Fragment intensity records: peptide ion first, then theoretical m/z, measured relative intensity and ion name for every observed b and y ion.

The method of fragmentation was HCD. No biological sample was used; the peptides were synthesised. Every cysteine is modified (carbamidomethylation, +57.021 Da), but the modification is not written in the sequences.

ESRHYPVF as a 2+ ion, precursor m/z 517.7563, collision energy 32
166.086 / 15 "y1"; 255.625 / 1 "b4^2+"; 265.155 / 3 "y2";
337.156 / 35 "b5^2+"; 362.207 / 16 "y3"; 373.183 / 10 "b3";
385.683 / 56 "b6^2+"; 435.217 / 19 "b7^2+"; 510.242 / 33 "b4";
525.271 / 2 "y4"; 673.305 / 100 "b5"; 869.426 / 6 "b7";
905.463 / 1 "y7"

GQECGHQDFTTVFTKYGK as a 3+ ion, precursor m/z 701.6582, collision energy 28
147.113 / 10 "y1"; 186.087 / 38 "b2"; 204.134 / 6 "y2";
315.130 / 13 "b3"; 367.198 / 22 "y3"; 372.208 / 15 "y6^2+";
421.742 / 14 "y7^2+"; 472.266 / 13 "y8^2+"; 495.293 / 14 "y4";
522.790 / 10 "y9^2+"; 530.201 / 12 "b9^2+"; 580.725 / 10 "b10^2+";
596.340 / 39 "y5"; 631.249 / 4 "b11^2+"; 743.409 / 100 "y6";
786.396 / 5 "y13^2+"; 814.907 / 16 "y14^2+"; 842.477 / 37 "y7";
894.922 / 21 "y15^2+"; 912.326 / 12 "b8"; 943.525 / 37 "y8";
959.444 / 45 "y16^2+"; 1044.572 / 15 "y9"; 1059.395 / 14 "b9";
1160.443 / 4 "b10"

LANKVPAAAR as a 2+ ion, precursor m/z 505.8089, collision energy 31
175.119 / 15 "y1"; 185.128 / 8 "b2"; 243.145 / 15 "y5^2+";
299.171 / 7 "b3"; 317.193 / 3 "y3"; 413.748 / 18 "y8^2+";
427.266 / 11 "b4"; 449.267 / 13 "y9^2+"; 485.283 / 100 "y5";
526.335 / 24 "b5"; 584.352 / 35 "y6"; 712.446 / 9 "y7";
826.489 / 10 "y8"

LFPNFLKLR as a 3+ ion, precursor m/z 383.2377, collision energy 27
175.119 / 5 "y1"; 261.160 / 7 "b2"; 288.203 / 5 "y2";
338.729 / 3 "y5^2+"; 395.750 / 10 "y6^2+"; 416.298 / 12 "y3";
444.277 / 100 "y7^2+"; 472.255 / 2 "b4"; 517.811 / 11 "y8^2+";
529.382 / 15 "y4"; 676.450 / 29 "y5"; 790.493 / 28 "y6"

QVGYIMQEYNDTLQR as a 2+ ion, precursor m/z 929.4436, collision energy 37
175.119 / 39 "y1"; 228.134 / 27 "b2"; 285.156 / 31 "b3";
303.178 / 15 "y2"; 416.262 / 10 "y3"; 448.219 / 11 "b4";
517.309 / 77 "y4"; 632.336 / 14 "y5"; 746.379 / 16 "y6";
909.442 / 49 "y7"; 1038.485 / 45 "y8"; 1166.544 / 44 "y9";
1297.584 / 100 "y10"; 1410.668 / 44 "y11"; 1573.732 / 5 "y12";
1630.753 / 37 "y13"

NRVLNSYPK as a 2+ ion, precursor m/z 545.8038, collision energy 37
147.113 / 23 "y1"; 244.166 / 100 "y2"; 271.151 / 5 "b2";
299.177 / 3 "b5^2+"; 342.693 / 6 "b6^2+"; 370.220 / 3 "b3";
407.229 / 3 "y3"; 483.304 / 8 "b4"; 494.261 / 1 "y4";
597.347 / 16 "b5"; 608.304 / 1 "y5"; 684.379 / 51 "b6";
721.388 / 1 "y6"; 820.456 / 31 "y7"; 847.442 / 44 "b7"